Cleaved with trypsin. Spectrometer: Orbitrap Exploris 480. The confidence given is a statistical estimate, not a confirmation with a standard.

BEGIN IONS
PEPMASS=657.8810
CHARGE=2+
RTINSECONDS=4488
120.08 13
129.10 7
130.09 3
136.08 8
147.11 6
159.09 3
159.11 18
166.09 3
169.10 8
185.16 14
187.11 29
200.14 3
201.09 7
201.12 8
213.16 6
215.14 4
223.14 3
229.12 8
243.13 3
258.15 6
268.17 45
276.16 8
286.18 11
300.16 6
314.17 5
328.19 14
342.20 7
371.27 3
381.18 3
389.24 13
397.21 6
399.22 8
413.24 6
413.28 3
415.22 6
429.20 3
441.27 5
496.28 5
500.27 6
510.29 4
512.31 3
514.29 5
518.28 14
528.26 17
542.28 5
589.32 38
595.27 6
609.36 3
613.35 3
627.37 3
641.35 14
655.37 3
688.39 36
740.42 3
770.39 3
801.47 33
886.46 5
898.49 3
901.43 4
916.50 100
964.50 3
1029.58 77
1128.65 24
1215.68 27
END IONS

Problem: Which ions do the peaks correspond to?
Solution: 147.11 y1 +K, 276.16 y2 +E, 389.24 y3 +I, 518.28 y4 +E, 589.32 y5 +A, 688.39 y6 +V, 801.47 y7 +L, 916.50 y8 +D, 1029.58 y9 +I, 1128.65 y10 +V, 1215.68 y11 +S, 187.11 b2 +VS, 286.18 b3 +V, 514.29 b5 +ID, 627.37 b6 +L, 129.10 y1-H2O, 130.09 y1-NH3, 258.15 y2-H2O, 500.27 y4-H2O, 898.49 y8-H2O, 169.10 b2-H2O, 268.17 b3-H2O, 496.28 b5-H2O, 609.36 b6-H2O, 159.11 a2, 185.16 int VI-CO, 201.09 int AE, 201.12 int ID-CO, 213.16 int VI, 215.14 int EI-CO, 229.12 int ID, 243.13 int EI, 300.16 int VAE, 314.17 int AEI, 328.19 int VID, 342.20 int IDL, 399.22 int DLVA, 413.24 int LVAE, 415.22 int SVID, 441.27 int VIDL

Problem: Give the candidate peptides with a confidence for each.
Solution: {"VSVIDLVAEIEK": 0.99}

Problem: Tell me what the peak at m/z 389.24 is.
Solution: m/z 389.24 is y3: the last 3 residues (IEK), charge 1+.

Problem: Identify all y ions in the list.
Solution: y1, y2, y3, y4, y5, y6, y7, y8, y9, y10 and y11.

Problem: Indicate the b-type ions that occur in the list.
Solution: b2, b3, b5 and b6.

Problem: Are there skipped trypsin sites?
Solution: None.